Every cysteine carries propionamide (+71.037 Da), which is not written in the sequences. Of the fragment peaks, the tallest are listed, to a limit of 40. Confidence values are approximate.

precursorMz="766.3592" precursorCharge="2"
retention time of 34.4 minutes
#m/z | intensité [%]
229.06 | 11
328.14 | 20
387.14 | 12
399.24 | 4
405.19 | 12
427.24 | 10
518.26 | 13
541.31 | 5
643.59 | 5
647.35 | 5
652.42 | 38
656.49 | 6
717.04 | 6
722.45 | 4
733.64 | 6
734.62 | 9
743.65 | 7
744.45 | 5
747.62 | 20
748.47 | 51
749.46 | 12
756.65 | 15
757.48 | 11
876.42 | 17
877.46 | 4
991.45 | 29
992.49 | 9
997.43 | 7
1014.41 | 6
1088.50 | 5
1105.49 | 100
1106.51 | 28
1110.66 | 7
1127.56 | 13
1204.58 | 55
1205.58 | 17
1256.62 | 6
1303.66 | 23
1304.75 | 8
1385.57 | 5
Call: VEVVNDDNEIEEK
Estimated probability: 99%
Could also be: none in contention
Mods: none | Elemental formula: C63H102N16O28 | Calculated monoisotopic mass: 1530.7049 Da | Precursor error: -0.7 ppm | Cleavages seen: 11 of 12 | Species: Clostridioides difficile | Measured neutral mass: 1530.704 Da | Residues the ladder does not order: D7-N8
Fragment annotation: 405.19: y3 | 518.26: y4 | 647.35: y5 | 876.42: y7 | 991.45: y8 | 1105.49: y9 | 1204.58: y10 | 1303.66: y11 | 652.42: y11(2+) | 717.04: y12(2+) | 229.06: b2 | 328.14: b3 | 427.24: b4 | 541.31: b5 | 656.49: b6 | 1014.41: b9 | 1127.56: b10 | 1256.62: b11 | 1385.57: b12 | 387.14: y3-H2O | 1088.50: y9-NH3 | 997.43: b9-NH3 | 1110.66: b10-NH3 | 399.24: a4 | 877.46: y7 M+1 | 992.49: y8 M+1 | 1106.51: y9 M+1 | 1205.58: y10 M+1 | 1304.75: y11 M+1

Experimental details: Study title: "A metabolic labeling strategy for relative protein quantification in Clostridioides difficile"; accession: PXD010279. The sample was sourced from Clostridioides difficile 630. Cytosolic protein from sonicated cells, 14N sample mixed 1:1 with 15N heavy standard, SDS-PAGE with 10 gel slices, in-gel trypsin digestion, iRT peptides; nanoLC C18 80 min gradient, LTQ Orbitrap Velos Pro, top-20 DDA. Sample conditions: strain: 630Δerm; material: cells; extract: cytosolic protein fraction; medium: brain heart infusion (BHI) complex medium; time: late exponential phase; internal standard: 15N-labelled cells grown on 15N-CDCM. Protease for the digest: trypsin. These are CID spectra acquired on LTQ Orbitrap Velos. Low-resolution MS/MS; allow 0.5 m/z on fragment masses.